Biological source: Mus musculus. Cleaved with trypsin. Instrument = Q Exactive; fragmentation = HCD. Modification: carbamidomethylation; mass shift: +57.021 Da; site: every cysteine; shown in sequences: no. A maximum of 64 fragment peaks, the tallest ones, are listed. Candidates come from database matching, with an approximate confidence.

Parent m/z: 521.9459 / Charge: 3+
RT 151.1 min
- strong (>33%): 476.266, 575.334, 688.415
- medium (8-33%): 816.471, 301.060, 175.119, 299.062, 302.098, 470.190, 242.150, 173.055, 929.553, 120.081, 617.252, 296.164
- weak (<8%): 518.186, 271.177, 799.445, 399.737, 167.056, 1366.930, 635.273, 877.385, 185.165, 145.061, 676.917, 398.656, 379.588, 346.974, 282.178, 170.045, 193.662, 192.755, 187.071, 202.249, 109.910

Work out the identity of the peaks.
[(120.081, "immonium F"), (145.061, "a2"), (173.055, "b2"), (175.119, "y1"), (187.071, "internal GE"), (242.150, "internal LQ"), (271.177, "y2-17"), (302.098, "b3"), (476.266, "y4"), (518.186, "b5-18"), (575.334, "y5"), (617.252, "b6-18"), (635.273, "b6"), (688.415, "y6"), (799.445, "y7-17"), (816.471, "y7"), (929.553, "y8")]

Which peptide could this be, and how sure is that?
{"DGEFSVLQLVGMLR": "confident"}

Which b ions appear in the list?
b2, b3 and b6.